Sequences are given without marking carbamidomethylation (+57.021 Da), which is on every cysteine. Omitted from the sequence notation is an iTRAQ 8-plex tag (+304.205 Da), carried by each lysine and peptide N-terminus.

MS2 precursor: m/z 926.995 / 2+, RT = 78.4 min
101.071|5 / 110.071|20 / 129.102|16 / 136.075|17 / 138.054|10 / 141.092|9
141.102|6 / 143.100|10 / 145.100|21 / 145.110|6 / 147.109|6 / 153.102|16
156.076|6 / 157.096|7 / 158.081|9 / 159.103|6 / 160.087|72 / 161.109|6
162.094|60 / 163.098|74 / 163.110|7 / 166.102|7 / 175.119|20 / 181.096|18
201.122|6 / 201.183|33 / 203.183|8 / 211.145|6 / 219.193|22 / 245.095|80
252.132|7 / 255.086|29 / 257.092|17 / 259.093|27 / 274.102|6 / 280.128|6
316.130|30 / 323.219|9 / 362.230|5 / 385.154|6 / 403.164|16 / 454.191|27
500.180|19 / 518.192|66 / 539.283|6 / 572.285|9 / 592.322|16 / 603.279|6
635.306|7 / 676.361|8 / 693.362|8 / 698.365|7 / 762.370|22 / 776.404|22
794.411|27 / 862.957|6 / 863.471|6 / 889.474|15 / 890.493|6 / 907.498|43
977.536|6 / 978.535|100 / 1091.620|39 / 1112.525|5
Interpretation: GTETTLALPM(ox)ASDLL (0.60); else GTETTLALP(ox)MASDLL (0.40)
Taxon: Homo sapiens; Neutral mass: 1851.975 Da
Peak identities, assuming the first:
  274.102 int ASD
  316.130 int PM(ox)A
  362.230 b1
  403.164 int PM(ox)AS
  518.192 int PM(ox)ASD
  592.322 b3
  693.362 b4
  698.365 y7-CH4SO
  762.370 y7
  776.404 b5-H2O
  794.411 b5
  889.474 b6-H2O
  907.498 b6
  978.535 b7
  1091.620 b8

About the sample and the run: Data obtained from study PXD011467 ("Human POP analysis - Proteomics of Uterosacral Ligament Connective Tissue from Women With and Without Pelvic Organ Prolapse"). Sample source (organism): Homo sapiens. Experimental condition: material: uterosacral ligament connective tissue. Cleavage enzyme: trypsin. The instrument used was Q Exactive.